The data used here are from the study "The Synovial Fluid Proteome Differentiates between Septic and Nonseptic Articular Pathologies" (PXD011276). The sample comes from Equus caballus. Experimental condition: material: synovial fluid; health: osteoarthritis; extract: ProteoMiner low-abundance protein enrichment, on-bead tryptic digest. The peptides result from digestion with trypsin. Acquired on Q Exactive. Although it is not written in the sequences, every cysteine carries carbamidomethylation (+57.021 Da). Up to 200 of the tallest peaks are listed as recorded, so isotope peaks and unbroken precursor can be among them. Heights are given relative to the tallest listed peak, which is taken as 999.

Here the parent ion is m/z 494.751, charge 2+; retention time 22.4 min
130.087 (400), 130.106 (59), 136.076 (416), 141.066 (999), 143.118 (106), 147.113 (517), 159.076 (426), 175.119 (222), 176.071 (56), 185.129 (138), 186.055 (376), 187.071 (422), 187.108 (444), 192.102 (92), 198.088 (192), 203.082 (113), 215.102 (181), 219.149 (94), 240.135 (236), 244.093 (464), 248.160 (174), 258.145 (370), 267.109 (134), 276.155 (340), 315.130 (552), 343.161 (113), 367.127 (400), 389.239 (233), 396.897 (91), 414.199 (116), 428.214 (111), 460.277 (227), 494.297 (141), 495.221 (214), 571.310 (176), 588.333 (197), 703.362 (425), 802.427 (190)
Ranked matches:
- ADVDQAIEK | 99%
Modified residues: none | Intensity explained: 59% | Bonds covered: 7 of 8 | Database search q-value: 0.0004 | Source protein: Interstitial collagenase (MMP1, Q9XSZ5) | Position in protein: 128-136 | Observed mass: 987.487 Da | Residues the ladder does not order: A1-D2
Peak identities: 315.130 is DQA internal, 147.113 is y1, 244.093 is DQ internal, 187.108 is DV-CO internal, 159.076 is a2, 703.362 is y6, 187.071 is b2, 130.087 is y1-NH3, 258.145 is a3, 276.155 is y2, 389.239 is y3, 460.277 is y4, 588.333 is y5, 802.427 is y7, 215.102 is DV internal, 571.310 is y5-NH3, 185.129 is AI internal, 414.199 is VDQA internal, 343.161 is VDQ internal, 428.214 is DQAI internal